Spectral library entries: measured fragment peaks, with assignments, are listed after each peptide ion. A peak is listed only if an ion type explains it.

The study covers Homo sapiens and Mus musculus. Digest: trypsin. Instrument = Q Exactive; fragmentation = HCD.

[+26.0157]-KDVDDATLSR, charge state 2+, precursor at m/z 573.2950
84.08	34	immonium K-NH3
86.10	58	immonium L/I
88.04	4	immonium D
112.09	4	immonium R-NH3
127.12	11	a1
155.12	26	b1
175.12	22	y1
187.14	8	int TL-CO
215.14	4	int TL
245.13	4	y2-NH3
252.13	5	b2-H2O
253.12	6	b2-NH3
262.15	5	y2
270.14	17	b2
369.21	4	b3
484.24	5	b4
547.32	19	y5
564.78	100	p-NH3++
599.27	4	b5
662.35	14	y6
777.37	13	y7
876.44	22	y8
991.47	24	y9
Confidence: strong, 90%